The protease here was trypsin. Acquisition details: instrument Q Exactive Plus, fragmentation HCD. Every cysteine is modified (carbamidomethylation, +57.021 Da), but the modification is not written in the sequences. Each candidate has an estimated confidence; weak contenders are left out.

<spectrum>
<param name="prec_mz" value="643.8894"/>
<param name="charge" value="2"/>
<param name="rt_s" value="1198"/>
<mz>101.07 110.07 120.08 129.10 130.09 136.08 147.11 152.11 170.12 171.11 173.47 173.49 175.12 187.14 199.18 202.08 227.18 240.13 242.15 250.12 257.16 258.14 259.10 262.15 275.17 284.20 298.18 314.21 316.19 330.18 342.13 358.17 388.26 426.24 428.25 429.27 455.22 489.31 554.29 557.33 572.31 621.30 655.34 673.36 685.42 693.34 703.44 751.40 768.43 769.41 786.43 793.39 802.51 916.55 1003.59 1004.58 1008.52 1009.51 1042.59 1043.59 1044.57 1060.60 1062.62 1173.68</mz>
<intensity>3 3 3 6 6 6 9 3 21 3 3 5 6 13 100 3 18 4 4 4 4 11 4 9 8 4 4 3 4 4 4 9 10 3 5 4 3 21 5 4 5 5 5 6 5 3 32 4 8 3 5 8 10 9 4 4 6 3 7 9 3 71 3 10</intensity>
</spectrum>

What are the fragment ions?
m/z 101.07: Q immonium
m/z 129.10: y1-18
m/z 130.09: y1-17
m/z 147.11: y1
m/z 171.11: int(IG)
m/z 199.18: a2
m/z 202.08: int(SN)
m/z 227.18: b2
m/z 242.15: int(LQ)
m/z 257.16: y2-18
m/z 258.14: y2-17
m/z 259.10: int(GSN)
m/z 275.17: y2
m/z 284.20: b3
m/z 298.18: int(K(hib)T-18)
m/z 314.21: int(VK(hib))
m/z 316.19: int(K(hib)T)
m/z 358.17: int(GSNV)
m/z 388.26: y3
m/z 428.25: int(NVK(hib))
m/z 429.27: int(K(hib)TL)
m/z 489.31: y4
m/z 557.33: int(K(hib)TLQ)
m/z 685.42: y5-18
m/z 703.44: y5
m/z 802.51: y6
m/z 916.55: y7
m/z 1003.59: y8
m/z 1042.59: y9-18
m/z 1043.59: y9-17
m/z 1060.60: y9
m/z 1173.68: y10

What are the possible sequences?
IIGSNVK(hib)TLQK [90%]

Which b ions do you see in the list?
b2 and b3.